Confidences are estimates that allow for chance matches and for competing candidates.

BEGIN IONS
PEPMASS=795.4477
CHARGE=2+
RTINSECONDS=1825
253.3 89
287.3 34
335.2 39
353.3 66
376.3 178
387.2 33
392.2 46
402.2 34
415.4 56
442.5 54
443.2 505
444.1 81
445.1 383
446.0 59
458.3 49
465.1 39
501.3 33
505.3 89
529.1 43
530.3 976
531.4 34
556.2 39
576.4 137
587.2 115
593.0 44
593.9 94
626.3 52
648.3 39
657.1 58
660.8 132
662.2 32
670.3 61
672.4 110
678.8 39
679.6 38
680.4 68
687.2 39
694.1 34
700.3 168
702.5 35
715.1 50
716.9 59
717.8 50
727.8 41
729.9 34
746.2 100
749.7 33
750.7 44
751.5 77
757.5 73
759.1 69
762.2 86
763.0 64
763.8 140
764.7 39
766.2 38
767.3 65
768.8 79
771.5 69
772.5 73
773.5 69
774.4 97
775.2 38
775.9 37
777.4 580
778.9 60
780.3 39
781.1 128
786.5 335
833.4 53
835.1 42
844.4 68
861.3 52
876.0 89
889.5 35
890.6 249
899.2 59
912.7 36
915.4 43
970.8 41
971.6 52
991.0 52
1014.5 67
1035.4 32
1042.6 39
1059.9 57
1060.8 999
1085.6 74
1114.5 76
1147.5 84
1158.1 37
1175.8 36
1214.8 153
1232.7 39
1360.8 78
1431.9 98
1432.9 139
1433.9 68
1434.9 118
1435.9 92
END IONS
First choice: [TMT6plex]-GQDGIGSK[Acetyl]AEK[TMT6plex] (firm, 99%)
Modified residues: a TMT 6/10/11-plex tag on the N-terminus, acetylation on K8 and a TMT 6/10/11-plex tag on K11
Theoretical neutral mass: 1588.8826 Da
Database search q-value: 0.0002
Protein's organism: Homo sapiens
Assignments: 1060.8: y8 | 530.3: b3 | 786.5: p-H2O²⁺ | 890.6: y6 | 376.3: y1 | 700.3: b5 | 1214.8: b10 | 576.4: y3 | 587.2: b4 | 672.4: a5 | 746.2: y4 | 505.3: y2 | 1085.6: b9 | 757.5: b6 | 844.4: b7 | 1014.5: b8 | 415.4: b2 | 833.4: y5 | 1042.6: y8-H2O | 287.3: b1 | 531.4: b3 iso1 | 387.2: a2

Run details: Origin (species): Homo sapiens. Conditions of this sample: material: cells; health: high grade serous ovarian cancer; extract: acetyl-lysine peptide enrichment (acetylome); multiplexed conditions: cell line pairs (platinum-sensitive and resistant), carboplatin 8 h, 24 h or vehicle, plus bridge channel. Digested with trypsin. Peptides were fragmented with CID and the spectra were recorded on Orbitrap Fusion. Fragment masses are of low resolution, good to about 0.5 m/z.